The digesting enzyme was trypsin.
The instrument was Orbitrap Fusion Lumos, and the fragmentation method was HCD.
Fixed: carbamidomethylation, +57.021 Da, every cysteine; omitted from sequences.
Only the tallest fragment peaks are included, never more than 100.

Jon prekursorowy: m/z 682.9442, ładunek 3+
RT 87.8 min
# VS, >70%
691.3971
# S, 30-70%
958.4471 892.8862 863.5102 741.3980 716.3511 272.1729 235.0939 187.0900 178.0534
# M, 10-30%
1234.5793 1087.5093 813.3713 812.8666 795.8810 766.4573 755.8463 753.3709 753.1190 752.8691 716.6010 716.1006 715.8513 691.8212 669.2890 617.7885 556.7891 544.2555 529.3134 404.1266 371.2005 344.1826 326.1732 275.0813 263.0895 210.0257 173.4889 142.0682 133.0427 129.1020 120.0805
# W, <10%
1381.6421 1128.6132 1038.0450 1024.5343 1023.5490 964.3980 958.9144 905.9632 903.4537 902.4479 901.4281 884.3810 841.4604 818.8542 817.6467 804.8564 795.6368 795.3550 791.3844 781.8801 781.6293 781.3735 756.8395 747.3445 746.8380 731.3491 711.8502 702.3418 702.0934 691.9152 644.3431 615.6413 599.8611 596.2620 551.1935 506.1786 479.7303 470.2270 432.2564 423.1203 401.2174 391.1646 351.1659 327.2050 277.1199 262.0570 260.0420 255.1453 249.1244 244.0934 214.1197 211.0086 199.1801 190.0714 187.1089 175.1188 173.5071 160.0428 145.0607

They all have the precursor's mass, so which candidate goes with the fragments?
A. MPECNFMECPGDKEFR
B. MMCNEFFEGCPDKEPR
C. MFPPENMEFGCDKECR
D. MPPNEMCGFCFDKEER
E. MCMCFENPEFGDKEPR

B. b and y ions matched to peaks: 1 for A, 18 for B, 1 for C, 1 for D and 7 for E.

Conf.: 99%
Ion assignments: 120.0805 (imm(F)) | 133.0427 (imm(C(cam))) | 175.1188 (y1) | 235.0939 (a2) | 255.1453 (y2-NH3) | 263.0895 (b2) | 272.1729 (y2) | 371.2005 (y6++) | 391.1646 (int. NEF) | 401.2174 (y3) | 404.1266 (int. CNE) | 423.1203 (b3) | 470.2270 (int. PDKE) | 479.7303 (y8++) | 529.3134 (y4) | 544.2555 (y9++) | 551.1935 (int. CNEF) | 617.7885 (y10++) | 644.3431 (y5) | 741.3980 (y6) | 746.8380 (y12-H2O++) | 747.3445 (y12-H2O++ isotope) | 755.8463 (y12++) | 812.8666 (y13++) | 813.3713 (y13++ isotope) | 884.3810 (y7-NH3) | 892.8862 (y14++) | 901.4281 (y7) | 958.4471 (y8) | 1087.5093 (y9) | 1234.5793 (y10) | 1381.6421 (y11)